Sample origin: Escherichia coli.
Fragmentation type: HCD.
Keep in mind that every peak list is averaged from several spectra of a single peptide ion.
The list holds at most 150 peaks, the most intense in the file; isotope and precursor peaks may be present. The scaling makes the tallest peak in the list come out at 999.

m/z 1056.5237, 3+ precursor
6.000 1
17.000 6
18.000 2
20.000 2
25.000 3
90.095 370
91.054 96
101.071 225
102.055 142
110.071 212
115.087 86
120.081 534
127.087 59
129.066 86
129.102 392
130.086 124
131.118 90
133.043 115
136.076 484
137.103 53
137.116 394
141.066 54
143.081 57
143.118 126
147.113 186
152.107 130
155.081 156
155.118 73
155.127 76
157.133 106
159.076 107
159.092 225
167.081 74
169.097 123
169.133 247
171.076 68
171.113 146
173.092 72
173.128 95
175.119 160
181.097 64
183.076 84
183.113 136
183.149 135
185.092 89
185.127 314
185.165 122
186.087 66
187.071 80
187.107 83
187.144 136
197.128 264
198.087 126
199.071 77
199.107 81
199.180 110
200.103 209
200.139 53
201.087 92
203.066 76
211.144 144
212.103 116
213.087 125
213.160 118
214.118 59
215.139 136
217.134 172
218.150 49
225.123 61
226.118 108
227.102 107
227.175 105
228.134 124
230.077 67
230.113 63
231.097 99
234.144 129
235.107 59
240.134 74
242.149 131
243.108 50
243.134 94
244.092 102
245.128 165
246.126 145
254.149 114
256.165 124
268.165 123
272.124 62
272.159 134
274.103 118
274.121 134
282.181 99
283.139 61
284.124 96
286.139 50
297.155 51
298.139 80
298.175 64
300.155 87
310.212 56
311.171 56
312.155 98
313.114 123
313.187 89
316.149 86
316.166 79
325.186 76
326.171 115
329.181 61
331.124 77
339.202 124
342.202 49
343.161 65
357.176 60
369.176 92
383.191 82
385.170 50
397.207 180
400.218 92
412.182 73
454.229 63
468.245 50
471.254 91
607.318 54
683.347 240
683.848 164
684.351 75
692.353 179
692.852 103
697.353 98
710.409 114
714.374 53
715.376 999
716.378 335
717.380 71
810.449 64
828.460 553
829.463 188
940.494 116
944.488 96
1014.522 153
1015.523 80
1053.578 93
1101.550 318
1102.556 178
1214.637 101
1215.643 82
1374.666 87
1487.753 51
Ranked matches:
1. K(+58.01)FNQLATEIDNTVVLC(+58.01)ISADLPFAQSR(+58.01)	0.60
2. IAATMENAQKGEIMPNIPQMSAFWYAVR	0.10
3. none of these	0.30
Annotated peaks for the leading candidate: [(101.071, "immonium Q"), (102.055, "immonium E"), (120.081, "immonium F"), (159.076, "b2-NH3 2+"), (316.166, "b2-H2O"), (944.488, "b16-H2O 2+")]